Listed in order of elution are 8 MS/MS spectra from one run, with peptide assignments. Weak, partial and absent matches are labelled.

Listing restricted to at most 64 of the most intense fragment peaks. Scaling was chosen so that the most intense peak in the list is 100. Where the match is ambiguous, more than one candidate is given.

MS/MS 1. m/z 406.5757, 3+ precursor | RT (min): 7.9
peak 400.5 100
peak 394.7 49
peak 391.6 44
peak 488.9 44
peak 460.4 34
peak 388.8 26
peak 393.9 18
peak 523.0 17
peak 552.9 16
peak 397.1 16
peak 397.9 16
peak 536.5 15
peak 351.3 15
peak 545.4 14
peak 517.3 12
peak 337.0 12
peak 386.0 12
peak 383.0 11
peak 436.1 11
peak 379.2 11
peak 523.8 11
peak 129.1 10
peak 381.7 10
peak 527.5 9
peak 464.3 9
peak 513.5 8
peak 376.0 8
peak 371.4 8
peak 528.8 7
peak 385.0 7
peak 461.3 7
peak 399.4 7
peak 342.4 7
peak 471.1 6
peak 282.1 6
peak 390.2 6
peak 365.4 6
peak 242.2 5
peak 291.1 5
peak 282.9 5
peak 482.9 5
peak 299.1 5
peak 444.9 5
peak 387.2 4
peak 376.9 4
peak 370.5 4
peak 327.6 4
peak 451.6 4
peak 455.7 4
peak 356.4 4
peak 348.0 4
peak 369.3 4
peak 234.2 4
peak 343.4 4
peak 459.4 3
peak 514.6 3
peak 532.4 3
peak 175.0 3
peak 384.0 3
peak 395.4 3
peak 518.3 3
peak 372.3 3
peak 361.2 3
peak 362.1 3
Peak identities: [(129.1, "y1-H2O+"), (234.2, "y2+"), (242.2, "b2+"), (291.1, "y3+"), (351.3, "b5++ or a3+"), (379.2, "b3+"), (400.5, "p-H2O+++"), (464.3, "b7++"), (488.9, "y8++"), (517.3, "y5+"), (518.3, "y5+ 13C"), (527.5, "b9-H2O++"), (536.5, "b9++"), (552.9, "y9++")]
Suggested sequence: LKHQH[Carbamidomethyl]IIGSK - 45%; else LKH[Carbamidomethyl]QHIIGSK - 20%; else other - 35%

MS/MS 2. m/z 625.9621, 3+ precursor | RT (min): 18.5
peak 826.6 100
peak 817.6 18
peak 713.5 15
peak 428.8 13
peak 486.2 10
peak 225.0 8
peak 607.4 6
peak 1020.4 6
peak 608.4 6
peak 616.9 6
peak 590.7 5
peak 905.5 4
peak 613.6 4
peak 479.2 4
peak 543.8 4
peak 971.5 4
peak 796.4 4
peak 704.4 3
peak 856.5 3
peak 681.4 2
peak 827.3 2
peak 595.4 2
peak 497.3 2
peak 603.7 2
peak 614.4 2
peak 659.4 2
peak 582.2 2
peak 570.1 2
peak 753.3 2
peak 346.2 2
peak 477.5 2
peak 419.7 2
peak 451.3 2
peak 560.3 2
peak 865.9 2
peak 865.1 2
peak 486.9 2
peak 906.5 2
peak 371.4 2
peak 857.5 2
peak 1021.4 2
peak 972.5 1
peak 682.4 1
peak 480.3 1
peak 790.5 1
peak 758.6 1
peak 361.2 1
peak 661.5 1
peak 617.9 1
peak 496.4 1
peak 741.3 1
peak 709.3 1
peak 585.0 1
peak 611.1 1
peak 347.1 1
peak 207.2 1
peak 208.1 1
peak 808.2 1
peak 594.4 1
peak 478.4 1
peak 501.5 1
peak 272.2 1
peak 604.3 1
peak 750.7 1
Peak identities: [(225.0, "b2+"), (428.8, "y7++"), (486.2, "y8++"), (543.8, "y9++"), (595.4, "y5-H2O+"), (704.4, "y12-H2O++"), (713.5, "y12++"), (817.6, "y14-H2O++"), (826.6, "y14++"), (856.5, "y7+"), (857.5, "y7+ 13C"), (905.5, "b8+"), (906.5, "b8+ 13C"), (971.5, "y8+"), (972.5, "y8+ 13C"), (1020.4, "b9+"), (1021.4, "b9+ 13C")]
Suggested sequence: SHPEPIEDN[Deamidated]DKHDTIK - 98%

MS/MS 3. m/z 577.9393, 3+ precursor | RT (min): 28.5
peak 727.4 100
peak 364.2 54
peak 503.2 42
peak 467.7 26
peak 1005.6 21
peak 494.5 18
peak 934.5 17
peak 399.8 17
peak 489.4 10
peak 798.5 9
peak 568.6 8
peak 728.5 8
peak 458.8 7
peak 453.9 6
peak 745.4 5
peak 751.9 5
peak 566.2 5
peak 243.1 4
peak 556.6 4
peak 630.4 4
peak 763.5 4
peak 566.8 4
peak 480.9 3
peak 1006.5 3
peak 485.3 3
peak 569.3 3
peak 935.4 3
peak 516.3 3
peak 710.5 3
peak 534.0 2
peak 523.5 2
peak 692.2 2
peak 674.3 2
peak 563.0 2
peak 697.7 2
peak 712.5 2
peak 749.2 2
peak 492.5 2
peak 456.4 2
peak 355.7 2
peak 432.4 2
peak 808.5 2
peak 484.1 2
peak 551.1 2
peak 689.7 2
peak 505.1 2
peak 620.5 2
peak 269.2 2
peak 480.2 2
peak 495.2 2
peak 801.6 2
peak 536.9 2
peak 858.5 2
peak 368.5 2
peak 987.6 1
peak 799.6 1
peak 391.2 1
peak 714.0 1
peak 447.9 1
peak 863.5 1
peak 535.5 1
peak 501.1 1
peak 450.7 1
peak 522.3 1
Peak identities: [(243.1, "b2+"), (364.2, "y6++"), (399.8, "y7++"), (432.4, "b8++"), (458.8, "b9-H2O++"), (467.7, "b9++"), (492.5, "y10++"), (494.5, "b10-H2O++"), (503.2, "b10++"), (516.3, "y4+"), (630.4, "y5+"), (710.5, "y6-NH3+"), (727.4, "y6+"), (728.5, "y6+ 13C"), (745.4, "y14++"), (749.2, "b6+"), (798.5, "y7+"), (799.6, "y7+ 13C"), (934.5, "b9+"), (935.4, "b9+ 13C"), (1005.6, "b10+"), (1006.5, "b10+ 13C")]
Suggested sequence: [Carbamidomethyl]-GKFDDEGGAAPNNNLR - 45%; else GK[Carbamidomethyl]FDDEGGAAPNNNLR - 25%; else other - 30%

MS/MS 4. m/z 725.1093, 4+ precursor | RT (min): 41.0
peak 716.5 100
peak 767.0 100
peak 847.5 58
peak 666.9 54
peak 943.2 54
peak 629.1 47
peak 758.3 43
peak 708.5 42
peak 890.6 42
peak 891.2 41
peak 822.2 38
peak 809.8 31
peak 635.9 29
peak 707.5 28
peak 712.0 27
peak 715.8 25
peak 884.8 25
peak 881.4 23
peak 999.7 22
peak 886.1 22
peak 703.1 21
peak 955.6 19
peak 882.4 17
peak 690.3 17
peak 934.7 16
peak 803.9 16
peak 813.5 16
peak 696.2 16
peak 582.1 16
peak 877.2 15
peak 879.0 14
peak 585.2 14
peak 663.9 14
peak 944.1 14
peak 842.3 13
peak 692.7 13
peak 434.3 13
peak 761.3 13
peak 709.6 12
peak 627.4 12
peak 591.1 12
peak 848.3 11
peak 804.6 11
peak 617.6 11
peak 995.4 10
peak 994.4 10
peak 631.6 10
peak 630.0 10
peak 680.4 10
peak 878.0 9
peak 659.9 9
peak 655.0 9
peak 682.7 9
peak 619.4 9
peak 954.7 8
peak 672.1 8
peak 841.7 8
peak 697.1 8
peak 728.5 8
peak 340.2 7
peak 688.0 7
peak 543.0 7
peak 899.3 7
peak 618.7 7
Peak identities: [(340.2, "b3-NH3+"), (629.1, "y16+++"), (666.9, "y17+++"), (696.2, "b6-H2O+"), (697.1, "b6-H2O+ 13C"), (708.5, "y12++"), (728.5, "y19+++"), (758.3, "y13++"), (767.0, "y20+++"), (809.8, "y21+++"), (822.2, "y14++"), (881.4, "b8-H2O+"), (886.1, "y15++"), (890.6, "y23+++"), (891.2, "b16++"), (899.3, "b8+"), (943.2, "y16++"), (955.6, "b17++"), (994.4, "b9-H2O+"), (995.4, "b9-NH3+"), (999.7, "y17++")]
Suggested sequence: QVENQDGQINQQVDNAKENIKNNQK via the M+1 peak - 75%; else other - 25%

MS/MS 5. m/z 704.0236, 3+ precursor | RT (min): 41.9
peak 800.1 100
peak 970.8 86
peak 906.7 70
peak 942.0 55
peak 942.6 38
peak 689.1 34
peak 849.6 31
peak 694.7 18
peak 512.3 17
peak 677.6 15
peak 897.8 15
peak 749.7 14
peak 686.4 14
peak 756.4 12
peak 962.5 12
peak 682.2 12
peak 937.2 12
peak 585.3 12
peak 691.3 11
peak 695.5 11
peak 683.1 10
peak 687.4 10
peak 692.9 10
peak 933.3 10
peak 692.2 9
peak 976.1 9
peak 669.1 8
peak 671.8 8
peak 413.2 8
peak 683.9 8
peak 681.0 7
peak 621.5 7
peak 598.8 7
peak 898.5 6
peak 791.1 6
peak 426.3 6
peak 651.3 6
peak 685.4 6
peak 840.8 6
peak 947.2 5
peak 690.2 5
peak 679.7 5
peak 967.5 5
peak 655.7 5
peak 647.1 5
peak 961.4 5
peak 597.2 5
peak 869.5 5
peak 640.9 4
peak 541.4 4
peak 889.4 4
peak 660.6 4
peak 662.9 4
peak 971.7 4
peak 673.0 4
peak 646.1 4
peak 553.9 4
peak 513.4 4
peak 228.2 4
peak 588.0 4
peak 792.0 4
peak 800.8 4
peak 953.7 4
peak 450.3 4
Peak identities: [(228.2, "b2+"), (413.2, "b4+"), (426.3, "y4+"), (512.3, "b5+"), (513.4, "b5+ 13C"), (541.4, "y5+"), (585.3, "y11++ or a6+"), (621.5, "b12++"), (651.3, "y6-H2O+"), (669.1, "b13-H2O++ or y6+"), (749.7, "y14++"), (756.4, "y7+"), (800.1, "y15++"), (849.6, "y16++"), (869.5, "y8+"), (906.7, "y17++"), (942.0, "y18++"), (967.5, "y9-NH3+"), (970.8, "y19++")]
Suggested sequence: [Carbamidomethyl]-LGANVTVNDGKDLSQDAHAK - 85%; else other - 15%

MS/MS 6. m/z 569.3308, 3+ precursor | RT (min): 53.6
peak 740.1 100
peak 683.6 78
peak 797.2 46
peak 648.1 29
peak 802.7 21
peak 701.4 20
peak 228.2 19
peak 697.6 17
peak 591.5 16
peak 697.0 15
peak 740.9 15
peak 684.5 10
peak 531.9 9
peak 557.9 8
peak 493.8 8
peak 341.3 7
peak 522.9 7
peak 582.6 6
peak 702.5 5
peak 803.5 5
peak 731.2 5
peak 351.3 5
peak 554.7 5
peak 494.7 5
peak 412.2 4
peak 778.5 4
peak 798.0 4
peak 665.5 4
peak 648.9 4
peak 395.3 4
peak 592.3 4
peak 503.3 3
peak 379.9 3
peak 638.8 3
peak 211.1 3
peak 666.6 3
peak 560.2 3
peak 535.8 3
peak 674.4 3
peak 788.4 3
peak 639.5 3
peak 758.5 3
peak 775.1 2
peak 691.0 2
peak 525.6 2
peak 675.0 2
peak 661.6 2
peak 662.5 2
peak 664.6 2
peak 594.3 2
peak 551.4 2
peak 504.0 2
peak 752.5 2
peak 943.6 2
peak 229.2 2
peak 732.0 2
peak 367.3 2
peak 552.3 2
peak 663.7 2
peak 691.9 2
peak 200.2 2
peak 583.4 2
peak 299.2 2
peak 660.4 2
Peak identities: [(211.1, "b2-NH3+"), (228.2, "b2+"), (341.3, "b3+"), (395.3, "b4-NH3+"), (412.2, "b4+"), (503.3, "b9++"), (522.9, "y10++"), (531.9, "y15+++"), (591.5, "y11++"), (648.1, "y12++"), (683.6, "y13++"), (701.4, "y7+"), (702.5, "y7+ 13C"), (740.1, "y14++"), (797.2, "y15++"), (943.6, "y9+")]
Suggested sequence: INIAIHTGK[Carbamidomethyl]PGMVIGK - 70%; else other - 30%

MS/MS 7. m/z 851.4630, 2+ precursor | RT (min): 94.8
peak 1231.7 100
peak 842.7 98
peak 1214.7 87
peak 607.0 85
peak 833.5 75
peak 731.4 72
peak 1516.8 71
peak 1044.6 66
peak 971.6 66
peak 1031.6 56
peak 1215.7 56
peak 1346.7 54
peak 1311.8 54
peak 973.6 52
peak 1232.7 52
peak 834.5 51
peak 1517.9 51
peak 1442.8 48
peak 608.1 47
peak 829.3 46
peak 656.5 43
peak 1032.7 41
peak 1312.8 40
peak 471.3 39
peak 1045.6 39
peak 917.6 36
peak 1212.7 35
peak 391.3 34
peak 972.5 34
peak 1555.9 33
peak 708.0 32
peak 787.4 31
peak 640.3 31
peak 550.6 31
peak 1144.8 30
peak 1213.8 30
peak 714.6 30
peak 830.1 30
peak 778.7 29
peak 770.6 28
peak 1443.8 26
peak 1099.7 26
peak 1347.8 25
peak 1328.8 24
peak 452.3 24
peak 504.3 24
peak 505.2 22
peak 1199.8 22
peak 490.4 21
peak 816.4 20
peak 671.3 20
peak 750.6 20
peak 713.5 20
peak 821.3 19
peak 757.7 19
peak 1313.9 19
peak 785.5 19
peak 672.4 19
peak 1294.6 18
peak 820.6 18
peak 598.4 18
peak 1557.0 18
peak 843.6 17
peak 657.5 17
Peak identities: [(391.3, "y3+"), (471.3, "b4+"), (490.4, "y4+"), (607.0, "b11++"), (656.5, "b12++"), (671.3, "b6+"), (713.5, "y6-H2O+"), (731.4, "y6+"), (778.7, "b14++"), (785.5, "b7+"), (842.7, "p-H2O++"), (917.6, "y8+"), (971.6, "b9+"), (972.5, "b9+ 13C"), (1031.6, "y9+"), (1032.7, "y9+ 13C"), (1099.7, "b10+"), (1144.8, "y10+"), (1212.7, "b11+"), (1213.8, "b11+ 13C"), (1231.7, "y11+"), (1232.7, "y11+ 13C"), (1311.8, "b12+"), (1312.8, "b12+ 13C"), (1346.7, "y12+"), (1347.8, "y12+ 13C"), (1442.8, "b13+"), (1443.8, "b13+ 13C"), (1516.8, "y14+"), (1517.9, "y14+ 13C"), (1555.9, "b14+"), (1557.0, "b14+ 13C")]
Suggested sequence: [Carbamidomethyl]-KGLDSLNADQLVMLK - 40%; else K[Carbamidomethyl]GLDSLNADQLVMLK - 25%; else other - 35%

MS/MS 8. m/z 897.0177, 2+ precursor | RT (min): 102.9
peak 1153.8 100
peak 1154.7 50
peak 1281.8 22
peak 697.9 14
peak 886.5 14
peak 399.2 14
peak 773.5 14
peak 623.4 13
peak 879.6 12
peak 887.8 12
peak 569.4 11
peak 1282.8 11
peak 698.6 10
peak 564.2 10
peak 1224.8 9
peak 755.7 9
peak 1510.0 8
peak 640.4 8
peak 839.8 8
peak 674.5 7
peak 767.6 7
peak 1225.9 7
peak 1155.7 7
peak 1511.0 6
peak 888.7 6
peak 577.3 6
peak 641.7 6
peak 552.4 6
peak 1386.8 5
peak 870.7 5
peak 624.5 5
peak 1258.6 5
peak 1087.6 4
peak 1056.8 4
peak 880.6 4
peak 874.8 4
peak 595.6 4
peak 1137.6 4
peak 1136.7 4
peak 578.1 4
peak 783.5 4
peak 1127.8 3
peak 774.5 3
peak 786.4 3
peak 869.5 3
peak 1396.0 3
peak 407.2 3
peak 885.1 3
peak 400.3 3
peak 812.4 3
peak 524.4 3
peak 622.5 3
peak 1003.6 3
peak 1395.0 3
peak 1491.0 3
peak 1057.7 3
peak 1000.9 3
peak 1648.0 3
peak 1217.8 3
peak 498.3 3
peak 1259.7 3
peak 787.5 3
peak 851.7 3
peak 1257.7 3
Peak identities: [(399.2, "b3+"), (400.3, "b3+ 13C"), (552.4, "b5-NH3+"), (569.4, "b5+"), (622.5, "b6-H2O+"), (623.4, "b6-NH3+"), (624.5, "b6-NH3+ 13C"), (640.4, "b6+"), (674.5, "y5+"), (697.9, "y13++"), (755.7, "y14++"), (773.5, "y6+"), (774.5, "y6+ 13C"), (869.5, "y7-NH3+"), (879.6, "a9+"), (886.5, "y7+"), (887.8, "p-H2O++"), (1056.8, "y9+"), (1057.7, "y9+ 13C"), (1136.7, "y10-NH3+"), (1153.8, "y10+"), (1154.7, "y10+ 13C"), (1224.8, "y11+"), (1225.9, "y11+ 13C"), (1281.8, "y12+"), (1282.8, "y12+ 13C"), (1395.0, "y13+"), (1491.0, "b14+"), (1510.0, "y14+"), (1511.0, "y14+ 13C")]
Suggested sequence: [Carbamidomethyl]-LLDLGAPGIIVQNEKR - 80%; else other - 20%

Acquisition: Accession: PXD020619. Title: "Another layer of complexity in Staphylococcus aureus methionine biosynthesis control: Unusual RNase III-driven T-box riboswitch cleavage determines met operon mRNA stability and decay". Species of origin: Staphylococcus aureus subsp. aureus str. Newman. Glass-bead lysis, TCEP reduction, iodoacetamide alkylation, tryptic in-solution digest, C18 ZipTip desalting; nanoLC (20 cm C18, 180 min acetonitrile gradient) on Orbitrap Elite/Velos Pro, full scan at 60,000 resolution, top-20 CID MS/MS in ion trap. Sample conditions: strain: Newman; material: cells; medium: chemically defined medium without methionine; treatment: methionine addition after methionine deprivation; dose: 10 mM methionine; time: 240 min after methionine addition; method: Orbitrap Elite, label-free. The digestion used trypsin. Fragmentation = CID. MS2 resolution: low (0.5 m/z tolerance).